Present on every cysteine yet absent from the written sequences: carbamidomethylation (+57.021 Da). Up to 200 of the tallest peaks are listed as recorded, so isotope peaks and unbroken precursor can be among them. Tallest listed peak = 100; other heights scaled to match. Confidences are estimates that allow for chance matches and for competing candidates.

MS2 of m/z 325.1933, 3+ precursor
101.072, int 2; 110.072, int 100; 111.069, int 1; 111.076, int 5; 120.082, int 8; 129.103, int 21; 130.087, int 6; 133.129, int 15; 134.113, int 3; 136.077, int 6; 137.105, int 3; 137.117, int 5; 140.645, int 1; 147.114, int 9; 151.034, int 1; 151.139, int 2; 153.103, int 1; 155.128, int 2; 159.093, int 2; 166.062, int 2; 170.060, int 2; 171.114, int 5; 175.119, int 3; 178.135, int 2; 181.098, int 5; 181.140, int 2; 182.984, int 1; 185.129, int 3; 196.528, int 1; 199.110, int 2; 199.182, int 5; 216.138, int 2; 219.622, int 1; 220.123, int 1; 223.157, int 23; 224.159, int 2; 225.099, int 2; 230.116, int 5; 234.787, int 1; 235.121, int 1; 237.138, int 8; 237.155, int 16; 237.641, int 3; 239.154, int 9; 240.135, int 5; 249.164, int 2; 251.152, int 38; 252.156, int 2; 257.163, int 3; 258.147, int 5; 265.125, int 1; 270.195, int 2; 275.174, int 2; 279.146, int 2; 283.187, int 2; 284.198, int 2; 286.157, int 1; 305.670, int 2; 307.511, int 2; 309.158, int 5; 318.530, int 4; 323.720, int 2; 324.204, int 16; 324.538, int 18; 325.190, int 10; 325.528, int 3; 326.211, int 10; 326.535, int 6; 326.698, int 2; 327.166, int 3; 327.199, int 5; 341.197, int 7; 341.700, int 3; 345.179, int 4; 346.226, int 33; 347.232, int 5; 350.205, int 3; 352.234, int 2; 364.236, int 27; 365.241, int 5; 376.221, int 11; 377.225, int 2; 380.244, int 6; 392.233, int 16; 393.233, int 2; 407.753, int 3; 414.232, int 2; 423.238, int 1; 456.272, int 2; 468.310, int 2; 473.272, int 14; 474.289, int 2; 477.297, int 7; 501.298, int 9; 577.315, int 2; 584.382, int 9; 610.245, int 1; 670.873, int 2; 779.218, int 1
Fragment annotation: 147.114 = y1 +K; 275.174 = y2 +Q; 376.221 = y3 +T; 473.272 = y4 +P; 237.138 = y4^2+; 305.670 = y5^2+ +H; 251.152 = b2 +HI; 364.236 = b3 +I; 501.298 = b4 +H; 350.205 = b6^2+ +PT; 414.232 = b7^2+ +Q; 129.103 = y1-H2O; 130.087 = y1-NH3; 257.163 = y2-H2O; 258.147 = y2-NH3; 346.226 = b3-H2O; 341.197 = b6-H2O^2+; 223.157 = a2; 325.190 = precursor^3+; 171.114 = int PT-CO; 181.098 = int PT-H2O; 199.110 = int PT; 230.116 = int TQ; 235.121 = int HP; 309.158 = int PTQ-H2O; 327.166 = int PTQ; 101.072 = Imm-Q; 110.072 = Imm-H; 111.076 = Imm-H isotope; 224.159 = a2 isotope; 237.641 = y4^2+ isotope; 252.156 = b2 isotope; 325.528 = precursor^3+ isotope; 341.700 = b6-H2O^2+ isotope; 347.232 = b3-H2O isotope; 365.241 = b3 isotope; 377.225 = y3 isotope
Likeliest peptide: HIIHPTQK
Confidence: 99%
Modifications: none; Chemical formula: C44H72N14O11; Calculated mass: 972.5505 Da; Intensity explained: 61%; Bond coverage: 6 of 7; Protein match: Selenocysteine insertion sequence-binding protein 2 (SECISBP2, Q96T21); Observed mass: 972.558 Da

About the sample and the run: The sample is from Homo sapiens. Sample conditions: extract: whole proteome; method: triplex SILAC (light/medium/heavy), basic reversed-phase fractionation, Q Exactive; silac mix: light DMSO, medium lenalidomide 1 uM, heavy lenalidomide 10 uM; fraction: 17. The peptides result from digestion with trypsin. These are HCD spectra.